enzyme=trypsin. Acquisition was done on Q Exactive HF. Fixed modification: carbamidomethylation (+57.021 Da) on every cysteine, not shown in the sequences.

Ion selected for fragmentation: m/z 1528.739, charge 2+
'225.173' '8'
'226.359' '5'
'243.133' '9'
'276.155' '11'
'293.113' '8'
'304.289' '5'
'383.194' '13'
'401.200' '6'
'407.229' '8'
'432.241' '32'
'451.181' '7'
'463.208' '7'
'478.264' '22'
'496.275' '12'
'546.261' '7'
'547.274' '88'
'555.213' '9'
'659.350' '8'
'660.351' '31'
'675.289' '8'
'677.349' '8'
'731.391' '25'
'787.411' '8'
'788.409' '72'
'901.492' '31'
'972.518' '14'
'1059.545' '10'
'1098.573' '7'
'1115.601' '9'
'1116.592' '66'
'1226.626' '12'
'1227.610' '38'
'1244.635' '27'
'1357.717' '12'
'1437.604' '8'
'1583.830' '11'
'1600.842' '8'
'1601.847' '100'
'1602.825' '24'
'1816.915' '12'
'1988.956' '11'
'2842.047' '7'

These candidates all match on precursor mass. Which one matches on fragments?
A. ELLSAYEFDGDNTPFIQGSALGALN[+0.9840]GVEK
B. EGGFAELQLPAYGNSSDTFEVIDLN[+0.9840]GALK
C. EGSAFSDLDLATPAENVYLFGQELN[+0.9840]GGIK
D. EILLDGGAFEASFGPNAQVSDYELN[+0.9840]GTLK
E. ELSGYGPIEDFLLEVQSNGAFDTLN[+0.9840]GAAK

(A)

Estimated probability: 99%
Identified fragments: b2 at 243.133 | y2 at 276.155 | int. YE at 293.113 | y4 at 432.241 | int. SAYE at 451.181 | b5-H2O at 496.275 | y5 at 547.274 | b6-H2O at 659.350 | y6 at 660.351 | b6 at 677.349 | y7 at 731.391 | y8 at 788.409 | y9 at 901.492 | y10 at 972.518 | y11 at 1059.545 | y12-H2O at 1098.573 | y12 at 1116.592 | y13-H2O at 1226.626 | y13-NH3 at 1227.610 | y13 at 1244.635 | y14 at 1357.717 | b13-H2O at 1437.604 | y16-H2O at 1583.830 | y16 at 1601.847 | y18 at 1816.915 | y20 at 1988.956